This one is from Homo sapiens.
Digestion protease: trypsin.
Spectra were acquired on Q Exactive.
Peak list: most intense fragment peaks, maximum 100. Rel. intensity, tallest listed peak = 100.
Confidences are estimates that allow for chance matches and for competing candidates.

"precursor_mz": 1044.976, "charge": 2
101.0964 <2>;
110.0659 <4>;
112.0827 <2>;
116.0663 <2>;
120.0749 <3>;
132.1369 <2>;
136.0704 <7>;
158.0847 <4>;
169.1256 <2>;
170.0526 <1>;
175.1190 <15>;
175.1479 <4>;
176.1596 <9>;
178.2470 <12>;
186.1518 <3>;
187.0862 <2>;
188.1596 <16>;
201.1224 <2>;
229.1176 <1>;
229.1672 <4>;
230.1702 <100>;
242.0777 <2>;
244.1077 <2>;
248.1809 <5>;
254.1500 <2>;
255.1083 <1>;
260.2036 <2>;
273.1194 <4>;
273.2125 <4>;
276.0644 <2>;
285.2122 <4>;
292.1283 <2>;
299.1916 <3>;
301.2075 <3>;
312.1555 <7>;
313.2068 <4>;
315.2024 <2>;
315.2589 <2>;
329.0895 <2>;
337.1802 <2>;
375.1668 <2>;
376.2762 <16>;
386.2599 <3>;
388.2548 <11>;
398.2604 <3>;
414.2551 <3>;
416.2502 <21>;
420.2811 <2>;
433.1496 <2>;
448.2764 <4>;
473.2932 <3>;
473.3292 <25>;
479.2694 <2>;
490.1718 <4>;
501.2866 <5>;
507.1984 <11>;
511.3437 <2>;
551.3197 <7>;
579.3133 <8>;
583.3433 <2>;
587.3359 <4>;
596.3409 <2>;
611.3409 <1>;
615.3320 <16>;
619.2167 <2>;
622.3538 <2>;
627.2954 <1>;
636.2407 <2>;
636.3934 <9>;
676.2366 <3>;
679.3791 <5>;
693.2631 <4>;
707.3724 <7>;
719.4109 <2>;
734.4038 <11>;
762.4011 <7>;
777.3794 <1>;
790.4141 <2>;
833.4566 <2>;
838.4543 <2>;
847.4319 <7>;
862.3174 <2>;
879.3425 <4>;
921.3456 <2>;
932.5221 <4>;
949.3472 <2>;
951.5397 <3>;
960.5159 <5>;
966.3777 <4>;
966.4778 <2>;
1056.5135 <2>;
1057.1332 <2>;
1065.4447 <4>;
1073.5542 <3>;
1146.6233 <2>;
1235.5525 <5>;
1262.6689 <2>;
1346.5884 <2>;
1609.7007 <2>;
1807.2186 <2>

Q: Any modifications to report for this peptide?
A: Yes. To report: a TMT 6/10/11-plex tag on the N-terminus, oxidation on M4 and carbamidomethylation on C13.

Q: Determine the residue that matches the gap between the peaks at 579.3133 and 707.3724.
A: With a residue mass of 128.0586, glutamine (Q) matches the gap of 128.0591.

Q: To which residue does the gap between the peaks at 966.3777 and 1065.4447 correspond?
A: gap=99.0670; residue=valine (V); residue mass=99.0684

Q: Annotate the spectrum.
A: 175.12 y(1) +R; 507.20 y(4) +GC[+57.0215]D; 636.24 y(5) +E; 693.26 y(6) +G; 879.34 y(7) +W; 966.38 y(8) +S; 1065.44 y(9) +V; 1235.55 y(11) +GI; 416.25 b(1) +[+229.1629]-W; 579.31 b(2) +Y; 707.37 b(3) +Q; 273.12 y(2)-NH3; 433.15 y(3)-NH3; 490.17 y(4)-NH3; 619.22 y(5)-NH3; 676.24 y(6)-NH3; 862.32 y(7)-NH3; 949.35 y(8)-NH3; 1609.70 y(14)-CH4SO; 790.41 b(4)-CH4SO; 847.43 b(5)-CH4SO; 960.52 b(6)-CH4SO; 1146.62 b(8)-CH4SO; 388.25 a(1); 551.32 a(2); 679.38 a(3); 230.17 intact tag

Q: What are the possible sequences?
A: [+229.1629]-WYQM[+15.9949]GIVSWGEGC[+57.0215]DR
Conf.: confident, 99%

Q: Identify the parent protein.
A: Prothrombin (F2, P00734), residues 582 to 596; number of other genes with the same peptide: 1.

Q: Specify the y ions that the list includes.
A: y1, y4, y5, y6, y7, y8, y9 and y11.

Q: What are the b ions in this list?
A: b1, b2 and b3.

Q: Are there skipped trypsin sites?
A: Missed sites: 0.